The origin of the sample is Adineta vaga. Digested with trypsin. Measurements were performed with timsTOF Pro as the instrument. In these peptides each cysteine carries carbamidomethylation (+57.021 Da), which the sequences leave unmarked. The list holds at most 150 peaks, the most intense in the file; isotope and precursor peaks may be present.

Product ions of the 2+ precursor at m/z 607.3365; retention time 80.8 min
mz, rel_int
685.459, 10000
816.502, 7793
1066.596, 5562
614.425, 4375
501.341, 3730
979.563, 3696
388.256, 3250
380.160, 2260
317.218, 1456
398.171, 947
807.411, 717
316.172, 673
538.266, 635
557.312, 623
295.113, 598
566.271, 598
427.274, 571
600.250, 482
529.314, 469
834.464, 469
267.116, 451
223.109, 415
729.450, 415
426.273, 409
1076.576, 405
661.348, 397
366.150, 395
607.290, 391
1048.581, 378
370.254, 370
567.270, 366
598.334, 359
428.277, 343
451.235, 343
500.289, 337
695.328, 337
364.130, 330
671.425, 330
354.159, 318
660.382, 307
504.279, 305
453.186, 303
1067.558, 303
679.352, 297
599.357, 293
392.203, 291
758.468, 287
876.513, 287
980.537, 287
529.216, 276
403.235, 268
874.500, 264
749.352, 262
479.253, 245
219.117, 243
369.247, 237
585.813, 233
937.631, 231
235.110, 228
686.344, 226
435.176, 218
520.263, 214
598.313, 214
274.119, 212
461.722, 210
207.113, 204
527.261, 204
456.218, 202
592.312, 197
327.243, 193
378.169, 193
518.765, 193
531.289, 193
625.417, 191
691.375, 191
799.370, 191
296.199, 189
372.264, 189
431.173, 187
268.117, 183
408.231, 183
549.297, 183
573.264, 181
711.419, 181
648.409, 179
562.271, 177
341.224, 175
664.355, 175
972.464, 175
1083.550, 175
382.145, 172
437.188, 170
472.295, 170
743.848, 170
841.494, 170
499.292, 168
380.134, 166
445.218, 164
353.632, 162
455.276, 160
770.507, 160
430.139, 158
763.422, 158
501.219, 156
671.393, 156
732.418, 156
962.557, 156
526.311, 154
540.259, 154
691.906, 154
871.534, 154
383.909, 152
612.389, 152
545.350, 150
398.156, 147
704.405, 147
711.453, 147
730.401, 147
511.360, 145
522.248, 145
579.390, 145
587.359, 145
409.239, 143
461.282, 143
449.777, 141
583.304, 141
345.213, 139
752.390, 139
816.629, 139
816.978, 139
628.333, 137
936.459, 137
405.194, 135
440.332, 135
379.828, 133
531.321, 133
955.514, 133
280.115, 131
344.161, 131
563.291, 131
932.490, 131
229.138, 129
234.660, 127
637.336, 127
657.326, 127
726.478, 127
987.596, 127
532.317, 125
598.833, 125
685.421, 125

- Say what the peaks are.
  317.22 y3 +GLK, 388.26 y4 +A, 501.34 y5 +I, 614.43 y6 +I, 685.46 y7 +A, 816.50 y8 +M, 979.56 y9 +Y, 1066.60 y10 +S, 235.11 b2 +FS, 398.17 b3 +Y, 529.22 b4 +M, 600.25 b5 +A, 1067.56 b10, 1048.58 y10-H2O, 380.16 b3-H2O, 695.33 b6-H2O, 936.46 b9-H2O, 207.11 a2, 501.22 a4, 598.33 precursor-H2O++, 267.12 internal-YM-CO, 295.11 internal-YM, 364.13 internal-SYM-H2O, 366.15 internal-YMA, 369.25 internal-AIIA, 382.15 internal-SYM, 268.12 internal-YM-CO isotope, 598.83 precursor-H2O++ isotope

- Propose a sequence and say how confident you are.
  FSYMAIIAGLK
Est. probability: 99%